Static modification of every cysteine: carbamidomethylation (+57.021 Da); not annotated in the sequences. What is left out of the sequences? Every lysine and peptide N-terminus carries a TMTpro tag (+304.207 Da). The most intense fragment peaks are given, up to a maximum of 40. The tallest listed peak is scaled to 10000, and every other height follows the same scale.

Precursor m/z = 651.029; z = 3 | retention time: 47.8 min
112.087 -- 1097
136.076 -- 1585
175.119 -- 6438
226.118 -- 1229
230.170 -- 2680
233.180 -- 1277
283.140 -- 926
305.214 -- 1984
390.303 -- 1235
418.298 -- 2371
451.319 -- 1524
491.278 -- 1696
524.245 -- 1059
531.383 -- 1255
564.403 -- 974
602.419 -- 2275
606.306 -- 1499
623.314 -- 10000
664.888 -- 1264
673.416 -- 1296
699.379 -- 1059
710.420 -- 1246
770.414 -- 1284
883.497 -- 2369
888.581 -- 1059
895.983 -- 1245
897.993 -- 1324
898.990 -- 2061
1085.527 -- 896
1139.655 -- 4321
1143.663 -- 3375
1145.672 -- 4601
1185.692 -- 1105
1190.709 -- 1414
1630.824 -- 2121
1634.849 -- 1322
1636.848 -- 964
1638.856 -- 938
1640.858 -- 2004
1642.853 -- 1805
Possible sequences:
#1 KEFSIDVGYER	probable
PTMs: only the fixed ones; Molecular formula: C76[13C]14H141N17[15N]4O26; Bonds covered: 4 of 10
Explained peaks: 175.119 = y(1)+, 524.245 = y(4)+, 623.314 = y(5)+, 1085.527 = y(9)+, 664.888 = b(6)++, 112.087 = R-NH3 immonium, 136.076 = Y immonium, 305.214 = whole tag

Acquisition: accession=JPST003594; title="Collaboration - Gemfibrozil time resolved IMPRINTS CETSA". The sample analysed here came from Homo sapiens. Proteins were proteolysed with trypsin. Data were collected with HCD fragmentation on Q Exactive.